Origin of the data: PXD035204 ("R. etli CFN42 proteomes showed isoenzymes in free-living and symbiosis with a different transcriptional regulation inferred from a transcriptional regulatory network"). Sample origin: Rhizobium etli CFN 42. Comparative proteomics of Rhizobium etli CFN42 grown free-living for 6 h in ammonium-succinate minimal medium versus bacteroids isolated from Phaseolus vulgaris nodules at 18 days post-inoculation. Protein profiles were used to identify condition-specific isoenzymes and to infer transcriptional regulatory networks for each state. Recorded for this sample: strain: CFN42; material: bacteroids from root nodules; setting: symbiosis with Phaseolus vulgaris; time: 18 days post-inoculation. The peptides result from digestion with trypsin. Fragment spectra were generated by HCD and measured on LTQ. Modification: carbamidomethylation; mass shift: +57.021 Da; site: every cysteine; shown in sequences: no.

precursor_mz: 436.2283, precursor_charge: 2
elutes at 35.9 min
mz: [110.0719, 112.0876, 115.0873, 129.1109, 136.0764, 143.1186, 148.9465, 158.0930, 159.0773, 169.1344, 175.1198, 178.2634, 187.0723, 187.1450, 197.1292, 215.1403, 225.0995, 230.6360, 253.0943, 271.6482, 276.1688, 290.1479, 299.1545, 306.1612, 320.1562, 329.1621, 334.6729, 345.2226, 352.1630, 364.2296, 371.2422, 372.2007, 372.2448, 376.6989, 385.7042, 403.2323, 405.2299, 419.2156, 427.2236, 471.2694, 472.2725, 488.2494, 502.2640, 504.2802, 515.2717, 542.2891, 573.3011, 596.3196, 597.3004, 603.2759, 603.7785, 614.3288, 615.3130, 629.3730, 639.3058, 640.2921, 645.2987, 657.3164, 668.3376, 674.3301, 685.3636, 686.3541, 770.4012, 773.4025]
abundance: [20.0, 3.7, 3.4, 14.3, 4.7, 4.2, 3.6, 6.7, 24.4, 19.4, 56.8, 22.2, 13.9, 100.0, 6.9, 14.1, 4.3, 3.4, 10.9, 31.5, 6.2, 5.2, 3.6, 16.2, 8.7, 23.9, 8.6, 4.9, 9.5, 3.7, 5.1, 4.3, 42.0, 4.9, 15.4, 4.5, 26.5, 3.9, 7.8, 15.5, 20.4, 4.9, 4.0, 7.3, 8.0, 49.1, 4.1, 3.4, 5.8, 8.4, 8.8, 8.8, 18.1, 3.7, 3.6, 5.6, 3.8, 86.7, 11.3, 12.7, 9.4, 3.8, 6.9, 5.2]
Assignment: TLDHVMR
Match confidence: near certain
Modified residues: none
Explained intensity: 58%
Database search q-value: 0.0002
Neutral mass: 870.442 Da
Residues whose order the peaks leave open: none
Fragment ions: imm H (110.0719), imm R-NH3 (112.0876), y1-NH3 (158.0930), y1 (175.1198), a2 (187.1450), b2-H2O (197.1292), b2 (215.1403), internal DH-CO (225.0995), internal DH (253.0943), y4++ (271.6482), y2 (306.1612), y5-H2O++ (320.1562), y5++ (329.1621), internal DHV (352.1630), y6-H2O++ (376.6989), y6++ (385.7042), y3 (405.2299), precursor-H2O++ (427.2236), y4 (542.2891), y5-H2O (639.3058), y5-NH3 (640.2921), y5 (657.3164), y6 (770.4012)